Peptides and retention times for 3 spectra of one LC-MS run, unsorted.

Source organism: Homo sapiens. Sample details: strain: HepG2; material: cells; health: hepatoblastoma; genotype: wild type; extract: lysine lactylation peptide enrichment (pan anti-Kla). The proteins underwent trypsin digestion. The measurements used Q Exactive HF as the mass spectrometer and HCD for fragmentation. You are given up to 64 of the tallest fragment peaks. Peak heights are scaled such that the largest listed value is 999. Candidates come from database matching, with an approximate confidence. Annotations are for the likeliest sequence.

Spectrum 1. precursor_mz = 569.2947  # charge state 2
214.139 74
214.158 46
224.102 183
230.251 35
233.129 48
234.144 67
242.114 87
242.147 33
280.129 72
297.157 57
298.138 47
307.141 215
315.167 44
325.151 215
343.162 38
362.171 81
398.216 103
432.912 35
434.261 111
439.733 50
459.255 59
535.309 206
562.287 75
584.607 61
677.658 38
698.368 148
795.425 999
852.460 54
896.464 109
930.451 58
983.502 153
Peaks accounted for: 234.144: y2+ +SK; 434.261: y3+ +K[+72.0211]; 535.309: y4+ +T; 698.368: y5+ +Y; 795.425: y6+ +P; 398.216: y6++; 896.464: y7+ +T; 983.502: y8+ +S; 242.114: b3+ +GPS; 343.162: b4+ +T; 439.733: y7-H2O++; 224.102: b3-H2O+; 325.151: b4-H2O+; 315.167: a4+; 362.171: int(TPY); 562.287: int(PYTK[+72.0211])
Plausible peptides:
- GPSTPYTK[+72.0211]SK 90%
Eluted at 15.5 min

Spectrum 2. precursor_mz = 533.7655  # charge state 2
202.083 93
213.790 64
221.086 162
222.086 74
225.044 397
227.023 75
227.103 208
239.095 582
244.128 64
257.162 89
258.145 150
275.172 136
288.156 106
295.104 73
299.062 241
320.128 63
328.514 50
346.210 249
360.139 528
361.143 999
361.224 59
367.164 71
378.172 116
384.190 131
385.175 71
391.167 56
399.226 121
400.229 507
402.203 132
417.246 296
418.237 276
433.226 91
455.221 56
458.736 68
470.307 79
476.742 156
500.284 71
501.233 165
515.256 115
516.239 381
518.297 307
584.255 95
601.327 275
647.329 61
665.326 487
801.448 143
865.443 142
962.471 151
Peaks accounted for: 275.172: y2+ +QK; 346.210: y3+ +A; 417.246: y4+ +A; 518.297: y5+ +T; 665.326: y6+ +M[+15.9949]; 865.443: y7+ +K[+72.0211]; 433.226: y7++; 476.742: y8++ +S; 202.083: b2+ +NS; 402.203: b3+ +K[+72.0211]; 257.162: y2-H2O+; 258.145: y2-NH3+; 500.284: y5-H2O+; 601.327: y6-CH4SO+; 801.448: y7-CH4SO+; 384.190: b3-H2O+; 385.175: b3-NH3+; 244.128: int(TAA); 320.128: int(M[+15.9949]TA); 391.167: int(M[+15.9949]TAA)
Plausible peptides:
- NSK[+72.0211]M[+15.9949]TAAQK 90%
Eluted at 6.6 min

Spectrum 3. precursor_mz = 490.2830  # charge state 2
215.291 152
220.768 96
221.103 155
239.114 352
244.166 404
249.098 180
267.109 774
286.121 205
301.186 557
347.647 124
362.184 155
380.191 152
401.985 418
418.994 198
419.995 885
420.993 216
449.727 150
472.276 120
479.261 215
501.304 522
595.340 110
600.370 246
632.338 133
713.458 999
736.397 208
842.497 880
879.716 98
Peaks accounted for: 244.166: y2+ +PK; 301.186: y3+ +G; 501.304: y4+ +K[+72.0211]; 600.370: y5+ +V; 713.458: y6+ +L; 842.497: y7+ +E; 267.109: b2+ +HE; 380.191: b3+ +L; 479.261: b4+ +V; 736.397: b6+ +K[+72.0211]G; 249.098: b2-H2O+; 362.184: b3-H2O+; 239.114: a2+
Plausible peptides:
- HELVK[+72.0211]GPK 90%
Eluted at 13.0 min